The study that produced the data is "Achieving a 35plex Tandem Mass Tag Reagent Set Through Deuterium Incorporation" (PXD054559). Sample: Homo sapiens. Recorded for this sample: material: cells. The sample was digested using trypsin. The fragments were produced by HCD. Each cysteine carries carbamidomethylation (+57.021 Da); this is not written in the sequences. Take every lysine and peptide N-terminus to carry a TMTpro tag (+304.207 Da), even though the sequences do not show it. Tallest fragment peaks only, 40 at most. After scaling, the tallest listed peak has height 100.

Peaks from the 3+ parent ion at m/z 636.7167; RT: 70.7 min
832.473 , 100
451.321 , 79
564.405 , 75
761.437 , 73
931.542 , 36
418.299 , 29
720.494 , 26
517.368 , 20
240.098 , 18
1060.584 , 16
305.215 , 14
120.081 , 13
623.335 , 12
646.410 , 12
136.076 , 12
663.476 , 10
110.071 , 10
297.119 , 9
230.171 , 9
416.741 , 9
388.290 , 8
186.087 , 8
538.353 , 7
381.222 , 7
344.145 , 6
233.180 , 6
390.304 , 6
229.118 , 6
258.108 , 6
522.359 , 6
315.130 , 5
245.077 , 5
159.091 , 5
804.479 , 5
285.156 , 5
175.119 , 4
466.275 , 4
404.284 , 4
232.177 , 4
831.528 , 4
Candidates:
#1 IVEDAVEQGVLK (99%)
Monoisotopic mass: 1907.1225 Da
Explained intensity: 83%
Bonds covered: 11 of 11
Protein match: D-glutamate cyclase, mitochondrial (DGLUCY, Q7Z3D6)
Position in protein: 386-397
Organism: Homo sapiens
Observed mass: 1907.128 Da
Residues the ladder does not order: none
Annotation: 451.321 = y1 | 564.405 = y2 | 663.476 = y3 | 720.494 = y4 | 418.299 = b1 | 517.368 = b2 | 646.410 = b3 | 761.437 = b4 | 832.473 = b5 | 931.542 = b6 | 1060.584 = b7 | 831.528 = y5-NH3 | 390.304 = a1 | 804.479 = a5 | 186.087 = internal-QG | 229.118 = internal-VE | 240.098 = internal-EQ-H2O | 245.077 = internal-ED | 258.108 = internal-EQ | 285.156 = internal-QGV | 297.119 = internal-EQG-H2O | 315.130 = internal-EQG | 344.145 = internal-VED | 305.215 = cleaved tag